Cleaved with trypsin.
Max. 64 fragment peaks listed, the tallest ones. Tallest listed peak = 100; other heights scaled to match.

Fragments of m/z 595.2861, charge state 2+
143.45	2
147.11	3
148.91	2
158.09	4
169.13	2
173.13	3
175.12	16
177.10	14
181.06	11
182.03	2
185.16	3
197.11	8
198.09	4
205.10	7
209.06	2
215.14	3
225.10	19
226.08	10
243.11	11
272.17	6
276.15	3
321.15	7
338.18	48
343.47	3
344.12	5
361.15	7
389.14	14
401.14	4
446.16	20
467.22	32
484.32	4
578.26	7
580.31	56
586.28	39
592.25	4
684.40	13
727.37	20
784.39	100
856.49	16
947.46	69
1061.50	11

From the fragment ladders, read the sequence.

Precursor: m/z 595.2861; charge: 2+; neutral mass: 1188.558 Da.

Take water plus a proton (19.018) as the start and read the y series from the C-terminus:
y1 175.12: +156.10 = R
y2 338.18: +163.06 = Y
y3 467.22: +129.04 = E
y4 580.31: +113.09 = L/I
y5 727.37: +147.06 = F
y6 784.39: +57.02 = G
y7 947.46: +163.07 = Y
y8 1061.50: +114.04 = N
End of the y ladder to MH+: 128.06 = Q

The matching sequence is QNYGFIEYR, which has a calculated mass of 1188.556 Da. The masses do not tell L from I, so that choice is not read from the ladders.

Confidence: 99%
Ions assigned:
| m/z | ion |
|---|---|
| 158.09 | y1-NH3 |
| 175.12 | y1 |
| 177.10 | internal-GF-CO |
| 205.10 | internal-GF |
| 225.10 | b2-H2O |
| 226.08 | b2-NH3 |
| 321.15 | y2-NH3 |
| 338.18 | y2 |
| 389.14 | b3-NH3 |
| 446.16 | b4-NH3 |
| 467.22 | y3 |
| 580.31 | y4 |
| 586.28 | precursor-H2O++ |
| 592.25 | b5-H2O |
| 727.37 | y5 |
| 784.39 | y6 |
| 947.46 | y7 |
| 1061.50 | y8 |